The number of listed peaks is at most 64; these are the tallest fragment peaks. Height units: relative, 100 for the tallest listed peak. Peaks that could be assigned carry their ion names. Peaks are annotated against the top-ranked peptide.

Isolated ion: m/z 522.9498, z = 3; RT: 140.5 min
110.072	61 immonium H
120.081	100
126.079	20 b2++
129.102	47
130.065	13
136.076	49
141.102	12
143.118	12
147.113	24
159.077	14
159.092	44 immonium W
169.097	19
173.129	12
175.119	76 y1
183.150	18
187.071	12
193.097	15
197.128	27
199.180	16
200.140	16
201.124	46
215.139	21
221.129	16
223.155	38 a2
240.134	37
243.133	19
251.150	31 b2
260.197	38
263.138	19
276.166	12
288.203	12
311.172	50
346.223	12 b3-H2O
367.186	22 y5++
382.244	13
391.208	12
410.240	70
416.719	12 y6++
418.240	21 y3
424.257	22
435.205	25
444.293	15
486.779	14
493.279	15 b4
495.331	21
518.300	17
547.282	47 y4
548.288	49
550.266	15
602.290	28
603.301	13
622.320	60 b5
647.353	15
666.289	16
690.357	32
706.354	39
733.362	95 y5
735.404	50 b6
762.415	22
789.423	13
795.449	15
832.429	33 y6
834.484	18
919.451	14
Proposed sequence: HILEEIVWEKDR
Estimated confidence: 99%
PTMs: none; Chemical formula: C71H111N19O21; Calculated mass: 1565.8202 Da; Backbone bonds with an ion: 8 of 11

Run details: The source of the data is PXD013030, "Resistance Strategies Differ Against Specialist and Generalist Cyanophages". Sample details: organism: Synechococcus; treatment: cyanophage infection. Proteins were cut into peptides with trypsin. Mass spectrometer: Q Exactive. Fragmentation method: HCD.